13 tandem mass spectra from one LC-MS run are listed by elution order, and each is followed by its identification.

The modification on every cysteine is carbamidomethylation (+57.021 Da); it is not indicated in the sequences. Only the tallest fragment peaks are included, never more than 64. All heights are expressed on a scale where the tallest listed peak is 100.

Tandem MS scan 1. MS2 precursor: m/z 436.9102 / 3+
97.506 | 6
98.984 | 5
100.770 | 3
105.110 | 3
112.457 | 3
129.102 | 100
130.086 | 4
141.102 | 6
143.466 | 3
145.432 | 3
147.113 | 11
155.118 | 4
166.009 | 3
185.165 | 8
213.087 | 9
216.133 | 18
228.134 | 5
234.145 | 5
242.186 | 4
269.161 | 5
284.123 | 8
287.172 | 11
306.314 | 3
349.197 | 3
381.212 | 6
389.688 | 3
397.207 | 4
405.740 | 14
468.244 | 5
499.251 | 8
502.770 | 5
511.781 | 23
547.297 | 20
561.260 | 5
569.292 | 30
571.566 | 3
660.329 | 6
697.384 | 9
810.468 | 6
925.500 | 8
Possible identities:
1) SKAPDLKTSFSK	firm, 99%
Calculated mass: 1307.7085 Da
Explained intensity: 82%
Bonds covered: 10 of 11
Measured neutral mass: 1307.709 Da
Order not fixed by the main ion series: S1-K2
Identified fragments: 129.102 (y1-H2O+) | 569.292 (y5+) | 511.781 (y9++) | 547.297 (y10++) | 216.133 (b2+) | 405.740 (y7++) | 147.113 (y1+) | 287.172 (b3+) | 697.384 (y6+) | 213.087 (internal-PD) | 284.123 (internal-APD) | 499.251 (b5+) | 925.500 (y8+) | 810.468 (y7+) | 381.212 (y3+) | 269.161 (b3-H2O+) | 468.244 (y4+) | 502.770 (y9-H2O++) | 234.145 (y2+) | 130.086 (y1-NH3+) | 397.207 (internal-APDL) | 242.186 (internal-LK) | 349.197 (y6++)

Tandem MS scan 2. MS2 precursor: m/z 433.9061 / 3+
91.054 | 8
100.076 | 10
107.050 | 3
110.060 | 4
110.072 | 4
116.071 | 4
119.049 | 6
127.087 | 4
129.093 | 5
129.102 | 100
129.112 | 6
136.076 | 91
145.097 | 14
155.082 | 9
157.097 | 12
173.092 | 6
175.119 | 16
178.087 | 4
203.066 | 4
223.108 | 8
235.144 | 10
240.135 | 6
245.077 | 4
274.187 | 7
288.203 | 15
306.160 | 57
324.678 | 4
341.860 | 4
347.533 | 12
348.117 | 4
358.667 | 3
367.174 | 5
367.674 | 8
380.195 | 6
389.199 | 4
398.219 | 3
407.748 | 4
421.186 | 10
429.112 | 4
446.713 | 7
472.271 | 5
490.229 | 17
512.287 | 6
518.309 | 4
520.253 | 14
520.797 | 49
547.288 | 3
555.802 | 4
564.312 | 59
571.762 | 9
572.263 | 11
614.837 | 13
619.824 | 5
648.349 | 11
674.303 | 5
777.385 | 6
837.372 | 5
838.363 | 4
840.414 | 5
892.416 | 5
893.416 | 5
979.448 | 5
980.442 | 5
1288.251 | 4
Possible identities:
1) ATSPERLQELR	firm, 99%
Calculated mass: 1298.6943 Da
Explained intensity: 29%
Bonds covered: 7 of 10
Measured neutral mass: 1298.696 Da
Order not fixed by the main ion series: R6-E9
Identified fragments: 564.312 (y9++) | 520.797 (y8++) | 175.119 (y1+) | 288.203 (y2+) | 145.097 (a2+) | 614.837 (y10++) | 347.533 (y8+++) | 155.082 (b2-H2O+) | 173.092 (b2+) | 129.112 (imm(R)) | 512.287 (y8-NH3++) | 472.271 (y7++) | 407.748 (y6++) | 555.802 (y9-NH3++)
Probable second peptide in the scan: GVYSDEKVDMR (3+, m/z 433.54): 157.097 (b2+) | 306.160 (y2+) | 421.186 (y3+) | 520.253 (y4+) | 648.349 (y5+) | 892.416 (y7+) | 979.448 (y8+)

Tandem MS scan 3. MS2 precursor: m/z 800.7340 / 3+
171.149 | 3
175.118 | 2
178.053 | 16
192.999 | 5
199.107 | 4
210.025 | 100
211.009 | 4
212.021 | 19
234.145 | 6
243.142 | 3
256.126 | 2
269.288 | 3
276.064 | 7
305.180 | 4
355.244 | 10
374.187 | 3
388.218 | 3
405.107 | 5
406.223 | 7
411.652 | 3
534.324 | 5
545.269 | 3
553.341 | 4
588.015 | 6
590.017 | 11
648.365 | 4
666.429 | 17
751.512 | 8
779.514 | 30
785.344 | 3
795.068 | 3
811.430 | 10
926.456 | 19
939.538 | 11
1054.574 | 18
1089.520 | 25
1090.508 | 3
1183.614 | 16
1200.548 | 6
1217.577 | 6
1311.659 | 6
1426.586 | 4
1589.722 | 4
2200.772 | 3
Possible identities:
1) VVRPTLLCDEQYDYNKTASK	firm, 99%
Calculated mass: 2399.1791 Da
Explained intensity: 54%
Bonds covered: 15 of 19
Measured neutral mass: 2399.180 Da
Order not fixed by the main ion series: V1-R3, P4-T5, S19-K20
Identified fragments: 779.514 (b7+) | 1089.520 (y9+) | 926.456 (y8+) | 1054.574 (b9+) | 666.429 (b6+) | 1183.614 (b10+) | 939.538 (b8+) | 811.430 (y7+) | 355.244 (b3+) | 406.223 (y4+) | 276.064 (internal-CD) | 1217.577 (y10+) | 234.145 (y2+) | 1200.548 (y10-NH3+) | 1311.659 (b11+) | 405.107 (internal-CDE) | 534.324 (y5+) | 553.341 (b5+) | 199.107 (internal-PT) | 648.365 (y6+) | 305.180 (y3+) | 545.269 (y9++) | 795.068 (prec-NH3+++) | 388.218 (y4-H2O+) | 243.142 (internal-NK) | 171.149 (a2+)

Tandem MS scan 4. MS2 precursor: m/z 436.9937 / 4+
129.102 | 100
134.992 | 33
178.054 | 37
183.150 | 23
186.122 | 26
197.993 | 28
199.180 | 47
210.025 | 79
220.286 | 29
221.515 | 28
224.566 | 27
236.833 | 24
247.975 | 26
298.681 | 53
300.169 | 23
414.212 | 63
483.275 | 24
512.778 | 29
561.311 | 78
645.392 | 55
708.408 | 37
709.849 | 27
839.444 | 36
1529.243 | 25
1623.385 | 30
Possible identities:
1) LWNPIPGKMGYVNKK	good, 90%
Calculated mass: 1743.9494 Da
Explained intensity: 37%
Bonds covered: 6 of 14
Protein match: Ribosomal protein L23 (ECC02_003603, A0A7J6Y9U7)
Measured neutral mass: 1743.946 Da
Order not fixed by the main ion series: L1-W2, P4-I5, G7-K8, G10-K15
Identified fragments: 129.102 (y1-H2O+) | 561.311 (y10++) | 414.212 (b3+) | 708.408 (y6+) | 839.444 (y7+) | 512.778 (y9++) | 300.169 (b2+)

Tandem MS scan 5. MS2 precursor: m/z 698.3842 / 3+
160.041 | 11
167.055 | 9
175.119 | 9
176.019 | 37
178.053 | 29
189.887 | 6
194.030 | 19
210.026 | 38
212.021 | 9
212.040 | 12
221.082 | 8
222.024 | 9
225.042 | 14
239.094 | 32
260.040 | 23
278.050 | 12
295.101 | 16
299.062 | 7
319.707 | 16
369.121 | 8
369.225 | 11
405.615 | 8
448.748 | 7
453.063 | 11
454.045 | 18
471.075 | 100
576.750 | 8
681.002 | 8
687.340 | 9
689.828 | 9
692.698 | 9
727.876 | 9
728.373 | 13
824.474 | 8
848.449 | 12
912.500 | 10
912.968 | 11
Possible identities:
1) LRQQLNAMLEEERLPPR	good, 90%
Calculated mass: 2092.1211 Da
Explained intensity: 15%
Bonds covered: 7 of 16
Measured neutral mass: 2092.131 Da
Order not fixed by the main ion series: L1-Q3, Q4-L5, N6-A7, M8-E10, R13-L14
Identified fragments: 319.707 (y5++) | 728.373 (b12++) | 848.449 (y14++) | 369.225 (y3+) | 727.876 (y12++) | 175.119 (y1+) | 824.474 (b7+) | 448.748 (y7++)

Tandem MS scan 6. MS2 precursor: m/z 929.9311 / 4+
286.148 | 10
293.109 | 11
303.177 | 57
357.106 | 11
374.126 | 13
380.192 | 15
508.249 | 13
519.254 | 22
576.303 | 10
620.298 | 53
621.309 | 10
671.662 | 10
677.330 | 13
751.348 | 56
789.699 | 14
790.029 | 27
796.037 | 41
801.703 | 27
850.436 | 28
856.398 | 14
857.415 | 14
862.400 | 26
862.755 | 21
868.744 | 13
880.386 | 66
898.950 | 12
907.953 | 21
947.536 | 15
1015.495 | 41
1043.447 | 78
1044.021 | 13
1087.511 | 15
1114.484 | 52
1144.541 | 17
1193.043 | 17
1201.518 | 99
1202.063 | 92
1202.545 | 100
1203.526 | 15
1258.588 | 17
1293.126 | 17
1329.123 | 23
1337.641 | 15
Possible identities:
1) ELHQLLGRPHGFEANNTDGSNDISAYEMTTDQR	firm, 99%
Calculated mass: 3715.6921 Da
Explained intensity: 70%
Bonds covered: 17 of 32
Measured neutral mass: 3715.695 Da
Order not fixed by the main ion series: E1-H3, L5-R8, P9-N15, N16-D18, T30-D31, Q32-R33
Identified fragments: 1201.518 (y10+) | 1202.063 (b22++) | 1043.447 (y8+) | 880.386 (y7+) | 303.177 (y2+) | 751.348 (y6+) | 620.298 (y5+) | 1114.484 (y9+) | 1015.495 (b18++) | 850.436 (b15++) | 801.703 (b22+++) | 1329.123 (b25-NH3++) | 519.254 (y4+) | 1258.588 (b23++) | 1293.126 (b24-H2O++) | 1144.541 (b21++) | 1193.043 (b22-H2O++) | 1337.641 (b25++) | 380.192 (b3+) | 1087.511 (b20++) | 947.536 (b8+) | 677.330 (b18+++) | 1044.021 (b19++) | 508.249 (b4+) | 898.950 (b16-NH3++) | 286.148 (y2-NH3+)

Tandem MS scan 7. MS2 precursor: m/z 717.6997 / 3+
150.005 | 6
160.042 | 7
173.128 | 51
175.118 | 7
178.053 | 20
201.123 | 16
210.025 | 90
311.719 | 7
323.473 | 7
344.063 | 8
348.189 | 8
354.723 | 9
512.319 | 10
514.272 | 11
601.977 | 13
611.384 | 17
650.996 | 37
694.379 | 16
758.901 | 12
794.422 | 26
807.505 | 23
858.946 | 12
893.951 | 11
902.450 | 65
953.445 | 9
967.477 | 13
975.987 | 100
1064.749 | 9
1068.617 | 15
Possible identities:
1) TVFSEAEKADILQCVERR	good, 90%
Calculated mass: 2150.0790 Da
Explained intensity: 59%
Bonds covered: 7 of 17
Measured neutral mass: 2150.077 Da
Order not fixed by the main ion series: T1-V2, K8-R17
Identified fragments: 975.987 (y16++) | 902.450 (y15++) | 173.128 (a2+) | 650.996 (y16+++) | 794.422 (y13++) | 201.123 (b2+) | 694.379 (y11++) | 967.477 (y16-NH3++) | 758.901 (y12++) | 858.946 (y14++) | 893.951 (y15-NH3++) | 348.189 (b3+) | 175.118 (y1+)
Probable second peptide in the scan: ERIIVPVFNLNNEVTHTR (3+, m/z 717.73): 512.319 (b4+) | 514.272 (y4+) | 611.384 (b5+) | 807.505 (b7+) | 1068.617 (b9+)

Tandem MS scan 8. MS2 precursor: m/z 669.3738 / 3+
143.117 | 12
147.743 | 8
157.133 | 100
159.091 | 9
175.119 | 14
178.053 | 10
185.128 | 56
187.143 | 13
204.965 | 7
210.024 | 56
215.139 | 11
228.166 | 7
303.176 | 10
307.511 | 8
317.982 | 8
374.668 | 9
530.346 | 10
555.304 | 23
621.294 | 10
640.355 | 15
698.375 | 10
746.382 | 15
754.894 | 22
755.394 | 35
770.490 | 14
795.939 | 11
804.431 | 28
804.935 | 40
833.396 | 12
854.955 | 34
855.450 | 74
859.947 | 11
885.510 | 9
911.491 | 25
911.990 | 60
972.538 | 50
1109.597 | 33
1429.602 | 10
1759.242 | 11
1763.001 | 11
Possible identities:
1) AILTVNDGLHSDQLLIQR	firm, 99%
Calculated mass: 2005.0956 Da
Explained intensity: 61%
Bonds covered: 12 of 17
Protein match: Uncharacterized protein (ECC02_007350, A0A7J6XZ46)
Measured neutral mass: 2005.100 Da
Order not fixed by the main ion series: A1-I2, N6-D7, G8-L9, Q13-L15
Identified fragments: 157.133 (a2+) | 185.128 (b2+) | 972.538 (y8+) | 804.935 (y14++ M+1) | 755.394 (y13++ M+1) | 854.955 (y15++) | 1109.597 (y9+) | 804.431 (y14++) | 911.491 (y16++) | 555.304 (y9++) | 754.894 (y13++) | 746.382 (y13-NH3++) | 640.355 (y11++) | 175.119 (y1+) | 770.490 (y6+) | 187.143 (internal-LT-CO) | 215.139 (internal-LT) | 795.939 (b15++) | 303.176 (y2+) | 885.510 (y7+)

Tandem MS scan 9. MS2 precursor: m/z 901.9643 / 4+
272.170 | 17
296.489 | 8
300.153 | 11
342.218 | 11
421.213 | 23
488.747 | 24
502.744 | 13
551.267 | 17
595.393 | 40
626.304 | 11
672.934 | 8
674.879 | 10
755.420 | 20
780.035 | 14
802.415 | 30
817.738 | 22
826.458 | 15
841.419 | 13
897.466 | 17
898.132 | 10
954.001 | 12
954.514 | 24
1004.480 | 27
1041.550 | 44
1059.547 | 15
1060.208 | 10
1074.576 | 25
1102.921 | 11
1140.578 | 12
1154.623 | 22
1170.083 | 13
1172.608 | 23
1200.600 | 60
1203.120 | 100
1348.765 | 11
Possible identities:
1) DALEQQRYPVPCAVALHHHDLLSGAACPILPR	firm, 99%
Calculated mass: 3603.8191 Da
Explained intensity: 81%
Bonds covered: 17 of 31
Measured neutral mass: 3603.828 Da
Order not fixed by the main ion series: D1-L3, Q5-R7, P11-C12, A13-A15, H17-D20, G24-A25, P28-L30, P31-R32
Identified fragments: 1203.120 (y22++) | 1200.600 (b10+) | 1041.550 (y10+) | 595.393 (y5+) | 802.415 (y22+++) | 1004.480 (b8+) | 1074.576 (y20++) | 954.514 (y9+) | 1172.608 (a10+) | 421.213 (b7++) | 817.738 (b21+++) | 1154.623 (y11+) | 755.420 (y6+) | 897.466 (y16++) | 272.170 (y2+) | 551.267 (b9++) | 826.458 (y7+) | 1059.547 (y28+++) | 780.035 (b20+++) | 502.744 (b8++) | 841.419 (b7+) | 954.001 (y17++) | 300.153 (b3+)

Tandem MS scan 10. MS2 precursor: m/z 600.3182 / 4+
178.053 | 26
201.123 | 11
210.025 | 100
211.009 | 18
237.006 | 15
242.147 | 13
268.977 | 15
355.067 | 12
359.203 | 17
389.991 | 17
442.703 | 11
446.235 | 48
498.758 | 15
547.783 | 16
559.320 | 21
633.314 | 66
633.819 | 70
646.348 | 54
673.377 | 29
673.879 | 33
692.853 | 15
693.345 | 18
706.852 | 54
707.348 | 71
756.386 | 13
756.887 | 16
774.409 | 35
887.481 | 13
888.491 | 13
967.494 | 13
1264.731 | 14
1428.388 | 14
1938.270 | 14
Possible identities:
1) SIGERSDHLVGNFVLQSLSPSR	good, 90%
Calculated mass: 2397.2401 Da
Explained intensity: 54%
Bonds covered: 10 of 21
Measured neutral mass: 2397.244 Da
Order not fixed by the main ion series: S1-I2, G3-V10, G11-N12, P20-R22
Identified fragments: 707.348 (b13++ M+1) | 633.819 (b12++ M+1) | 633.314 (b12++) | 646.348 (y6+) | 706.852 (b13++) | 446.235 (y4+) | 774.409 (y7+) | 559.320 (y5+) | 359.203 (y3+) | 547.783 (b10++) | 756.887 (b14++ M+1) | 756.386 (b14++) | 201.123 (b2+)

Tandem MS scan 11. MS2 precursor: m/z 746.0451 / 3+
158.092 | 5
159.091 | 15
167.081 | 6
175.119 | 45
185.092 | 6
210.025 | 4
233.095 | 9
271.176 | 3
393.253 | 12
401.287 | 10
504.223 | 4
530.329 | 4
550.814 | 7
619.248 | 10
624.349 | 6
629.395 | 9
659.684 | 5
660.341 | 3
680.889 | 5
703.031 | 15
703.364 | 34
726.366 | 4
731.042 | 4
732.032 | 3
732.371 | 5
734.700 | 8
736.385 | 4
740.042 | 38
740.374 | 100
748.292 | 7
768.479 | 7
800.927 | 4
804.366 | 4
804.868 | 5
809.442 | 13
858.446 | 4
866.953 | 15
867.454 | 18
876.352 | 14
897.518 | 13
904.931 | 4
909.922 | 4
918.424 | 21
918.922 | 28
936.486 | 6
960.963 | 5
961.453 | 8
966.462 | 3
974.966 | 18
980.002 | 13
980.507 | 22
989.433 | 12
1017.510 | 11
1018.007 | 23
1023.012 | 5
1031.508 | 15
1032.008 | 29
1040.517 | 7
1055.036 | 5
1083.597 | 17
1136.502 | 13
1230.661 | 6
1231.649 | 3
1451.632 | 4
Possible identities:
1) EMSRDEQLFWERVELIR	firm, 99%
Calculated mass: 2235.1106 Da
Explained intensity: 83%
Bonds covered: 13 of 16
Measured neutral mass: 2235.113 Da
Order not fixed by the main ion series: M2-R4, W10-E11
Identified fragments: 740.374 (prec-NH3+++) | 175.119 (y1+) | 740.042 (prec-H2O+++) | 703.364 (y16+++ M+1) | 1032.008 (b16++ M+1) | 918.922 (b14++ M+1) | 980.507 (y15-NH3++ M+1) | 918.424 (b14++) | 974.966 (b15++) | 867.454 (y13++ M+1) | 1083.597 (y8-NH3+) | 866.953 (y13++) | 159.091 (imm(W)) | 1031.508 (b16++) | 703.031 (y16+++) | 876.352 (b7+) | 809.442 (y12++) | 980.002 (y15-NH3++) | 1136.502 (b9+) | 897.518 (y7-NH3+) | 989.433 (b8+) | 393.253 (y6++) | 619.248 (b5+) | 401.287 (y3+) | 233.095 (a2+) | 629.395 (y5+) | 768.479 (y6-NH3+) | 748.292 (b6+) | 550.814 (y8++) | 624.349 (y9++) | 1230.661 (y9-NH3+) | 936.486 (y14-NH3++) | 158.092 (y1-NH3+) | 680.889 (y10++) | 804.868 (b12++ M+1) | 800.927 (y12-NH3++) | 858.446 (y13-NH3++) | 530.329 (y4+) | 504.223 (b4+) | 1451.632 (b11+) | 804.366 (b12++) | 271.176 (y2-NH3+)

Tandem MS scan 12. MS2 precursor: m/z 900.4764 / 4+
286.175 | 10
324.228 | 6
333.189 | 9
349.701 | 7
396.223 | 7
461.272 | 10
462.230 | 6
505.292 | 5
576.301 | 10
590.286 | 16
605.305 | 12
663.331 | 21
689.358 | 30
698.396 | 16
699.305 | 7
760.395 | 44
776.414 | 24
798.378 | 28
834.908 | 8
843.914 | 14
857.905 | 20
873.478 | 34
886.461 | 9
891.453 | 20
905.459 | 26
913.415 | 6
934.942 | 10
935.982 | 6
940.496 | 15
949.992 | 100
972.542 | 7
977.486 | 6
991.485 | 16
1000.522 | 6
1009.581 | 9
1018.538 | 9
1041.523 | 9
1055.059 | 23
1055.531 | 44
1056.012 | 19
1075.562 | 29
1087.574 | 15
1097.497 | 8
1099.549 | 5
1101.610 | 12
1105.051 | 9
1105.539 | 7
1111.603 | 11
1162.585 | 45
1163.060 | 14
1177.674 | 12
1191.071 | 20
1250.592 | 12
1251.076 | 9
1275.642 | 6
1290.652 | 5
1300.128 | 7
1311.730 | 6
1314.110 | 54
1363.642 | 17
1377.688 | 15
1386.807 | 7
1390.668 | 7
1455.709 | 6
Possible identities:
1) SPYDVHVPVVGGHSGPTIVPLLSQSGLELSDSQVK	good, 90%
Calculated mass: 3597.8679 Da
Explained intensity: 41%
Bonds covered: 15 of 34
Protein match: Malate dehydrogenase (C3747_335g15, A0A2V2VB61)
Measured neutral mass: 3597.876 Da
Order not fixed by the main ion series: S1-H6, P8-T17, I18-V19, P20-L21, S32-K35
Identified fragments: 949.992 (b19++) | 1162.585 (y11+) | 1075.562 (y10+) | 798.378 (b7+) | 905.459 (y8+) | 776.414 (y7+) | 1055.059 (b21++) | 663.331 (y6+) | 891.453 (b18-H2O++) | 1377.688 (y13+) | 843.914 (b17++) | 1111.603 (b22++) | 576.301 (y5+) | 461.272 (y4+) | 1018.538 (y9+) | 834.908 (b17-H2O++) | 699.305 (b6+) | 1000.522 (y9-H2O+) | 324.228 (internal-PLL) | 1290.652 (y12+)
Probable second peptide in the scan: AAYQPEMYRRGDYIPGLQVDGMDVLAVQEGTR (4+, m/z 900.44): 333.189 (y3+) | 462.230 (y4+) | 590.286 (y5+) | 689.358 (y6+) | 760.395 (y7+) | 873.478 (y8+) | 972.542 (y9+) | 1087.574 (y10+) | 1275.642 (y12+) | 1390.668 (y13+)

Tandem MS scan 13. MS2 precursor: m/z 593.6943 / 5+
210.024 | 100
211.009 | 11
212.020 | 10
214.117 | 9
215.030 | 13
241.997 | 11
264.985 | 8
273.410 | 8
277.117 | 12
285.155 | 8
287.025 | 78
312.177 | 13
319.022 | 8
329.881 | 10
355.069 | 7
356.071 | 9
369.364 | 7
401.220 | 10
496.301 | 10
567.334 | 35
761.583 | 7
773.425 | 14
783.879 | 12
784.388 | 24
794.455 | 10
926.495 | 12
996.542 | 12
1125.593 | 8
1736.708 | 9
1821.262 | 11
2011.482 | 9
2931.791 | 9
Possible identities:
1) NVAVTFYGDGAANQGQVFEAMNIAAIHR	good, 90%
Calculated mass: 2963.4348 Da
Explained intensity: 20%
Bonds covered: 8 of 27
Measured neutral mass: 2963.435 Da
Order not fixed by the main ion series: N1-V2, V4-F18, A20-M21, N22-I23, A25-I26, H27-R28
Identified fragments: 567.334 (y5+) | 312.177 (y2+) | 996.542 (y9+) | 496.301 (y4+) | 794.455 (y7+) | 214.117 (b2+) | 1125.593 (y10+) | 285.155 (b3+)

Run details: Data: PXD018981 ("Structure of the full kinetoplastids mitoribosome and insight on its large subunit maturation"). Species listed for the study: Leishmania tarentolae and Trypanosoma cruzi cruzi. enzyme=trypsin. Acquired on Q Exactive.